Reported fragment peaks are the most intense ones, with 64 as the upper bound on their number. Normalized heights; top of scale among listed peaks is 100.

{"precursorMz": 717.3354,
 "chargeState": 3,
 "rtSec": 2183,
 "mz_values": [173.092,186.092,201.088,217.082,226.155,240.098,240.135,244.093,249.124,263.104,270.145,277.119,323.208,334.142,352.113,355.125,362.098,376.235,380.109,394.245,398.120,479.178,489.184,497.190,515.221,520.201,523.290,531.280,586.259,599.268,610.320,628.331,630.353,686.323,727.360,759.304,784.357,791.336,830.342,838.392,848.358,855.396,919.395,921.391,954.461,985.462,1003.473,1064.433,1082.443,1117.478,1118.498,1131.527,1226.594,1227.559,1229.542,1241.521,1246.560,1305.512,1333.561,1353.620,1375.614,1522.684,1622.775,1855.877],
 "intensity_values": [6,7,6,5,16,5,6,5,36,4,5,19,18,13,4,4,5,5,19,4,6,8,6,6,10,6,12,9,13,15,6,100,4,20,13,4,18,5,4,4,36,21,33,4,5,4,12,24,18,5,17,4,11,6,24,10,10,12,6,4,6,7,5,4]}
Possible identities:
* FEQDFEKPKEEDPPKAES, good
Mods: none
Elemental formula: C95H140N22O35
Precursor mass error: -0.4 ppm
Interpreted peaks: 531.280 (y5), 628.331 (y6), 1226.594 (y11), 277.119 (b2), 520.201 (b4), 1522.684 (b12), 217.082 (y2-H2O), 610.320 (y6-H2O), 1855.877 (y16-H2O), 249.124 (a2), 323.208 (internal-PPK), 394.245 (internal-PPKA), 523.290 (internal-PPKAE), 599.268 (internal-PKEED)

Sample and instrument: The biological material was derived from Homo sapiens. Recorded for this sample: material: tooth enamel (archaeological remains). The peptides were analyzed without enzymatic digestion. The instrument was Q Exactive.